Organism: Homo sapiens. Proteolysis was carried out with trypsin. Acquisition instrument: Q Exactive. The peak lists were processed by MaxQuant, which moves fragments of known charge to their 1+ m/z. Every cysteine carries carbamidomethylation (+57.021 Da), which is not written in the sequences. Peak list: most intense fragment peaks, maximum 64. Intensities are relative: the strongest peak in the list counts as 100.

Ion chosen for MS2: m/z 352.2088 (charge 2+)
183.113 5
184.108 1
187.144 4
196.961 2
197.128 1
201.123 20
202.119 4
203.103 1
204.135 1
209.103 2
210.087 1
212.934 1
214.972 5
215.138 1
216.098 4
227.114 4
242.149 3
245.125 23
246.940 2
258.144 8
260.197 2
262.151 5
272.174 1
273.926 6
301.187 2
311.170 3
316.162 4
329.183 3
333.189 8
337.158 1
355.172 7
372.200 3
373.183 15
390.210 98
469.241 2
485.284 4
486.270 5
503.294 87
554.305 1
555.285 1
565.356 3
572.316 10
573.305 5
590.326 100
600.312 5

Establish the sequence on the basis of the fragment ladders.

Precursor record: m/z 352.2088 | charge 2+ | neutral mass 702.403 Da.

y ladder as read from the C-terminus, with water plus a proton (19.018) as the base:
y2 262.151: +243.133 = a mass that would fit D + K, or R + S
y3 333.189: +71.038 = A
y4 390.210: +57.021 = G
y5 503.294: +113.084 = L/I
y6 590.326: +87.032 = S
MH+ - last y ion: 113.08 = L/I

From these steps alone: LSLGA[243.133 Da]. Leu and Ile weigh the same, so both are written L.

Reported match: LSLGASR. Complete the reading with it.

SR accounts for the 243.133 gap (calc. 243.133).
The peptide's calculated mass is 702.402 Da.

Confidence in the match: 98%
What each peak is: 590.326 y6, 390.210 y4, 503.294 y5, 245.125 y2-NH3, 201.123 b2, 373.183 y4-NH3, 572.316 y6-H2O, 258.144 SLG internal, 333.189 y3, 183.113 b2-H2O, 573.305 y6-NH3, 262.151 y2, 486.270 y5-NH3, 316.162 y3-NH3, 485.284 y5-H2O, 216.098 GAS internal, 372.200 y4-H2O, 329.183 SLGA internal, 242.149 LGA internal